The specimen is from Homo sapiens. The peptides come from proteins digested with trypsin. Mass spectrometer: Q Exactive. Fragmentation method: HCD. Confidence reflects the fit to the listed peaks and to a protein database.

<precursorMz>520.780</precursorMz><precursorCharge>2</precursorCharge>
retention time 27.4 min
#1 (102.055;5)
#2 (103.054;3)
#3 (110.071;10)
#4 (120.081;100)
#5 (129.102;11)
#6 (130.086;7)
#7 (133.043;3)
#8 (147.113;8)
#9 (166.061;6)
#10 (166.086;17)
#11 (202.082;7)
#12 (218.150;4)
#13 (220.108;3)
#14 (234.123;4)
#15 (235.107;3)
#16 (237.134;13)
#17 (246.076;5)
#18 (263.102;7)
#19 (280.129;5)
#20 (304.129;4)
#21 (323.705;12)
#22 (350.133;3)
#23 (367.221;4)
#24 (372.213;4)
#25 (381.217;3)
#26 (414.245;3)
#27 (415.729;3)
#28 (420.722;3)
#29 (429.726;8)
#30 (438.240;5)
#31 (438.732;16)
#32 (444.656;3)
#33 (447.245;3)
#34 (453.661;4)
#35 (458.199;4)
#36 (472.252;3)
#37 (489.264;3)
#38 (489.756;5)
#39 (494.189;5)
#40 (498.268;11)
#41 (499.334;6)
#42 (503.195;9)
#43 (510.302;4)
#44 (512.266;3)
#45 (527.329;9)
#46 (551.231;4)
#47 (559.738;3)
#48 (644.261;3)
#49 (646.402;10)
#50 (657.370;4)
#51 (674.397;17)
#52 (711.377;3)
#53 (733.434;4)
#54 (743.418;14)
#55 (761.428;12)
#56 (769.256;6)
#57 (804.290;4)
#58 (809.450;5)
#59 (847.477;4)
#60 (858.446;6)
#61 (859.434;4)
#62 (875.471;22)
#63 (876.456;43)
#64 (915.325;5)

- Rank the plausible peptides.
  KREIFSNF (99%)

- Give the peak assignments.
  immonium E = 102.06; immonium F = 120.08; y1 = 166.09; int. SN = 202.08; int. FS = 235.11; y2-NH3 = 263.10; y2 = 280.13; y3-NH3 = 350.13; b6-H2O 2+ = 372.21; b6 2+ = 381.22; b3 = 414.25; b7-NH3 2+ = 429.73; b7 2+ = 438.24; a4 = 499.33; b4-NH3 = 510.30; precursor-NH3 2+ = 512.27; b4 = 527.33; a5 = 646.40; b5-NH3 = 657.37; b5 = 674.40; a6 = 733.43; b6-H2O = 743.42; b6 = 761.43; a7 = 847.48; b7-NH3 = 858.45; b7 = 875.47

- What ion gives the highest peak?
  The peak at m/z 120.081 is assigned to immonium F, which represents the immonium ion of phenylalanine.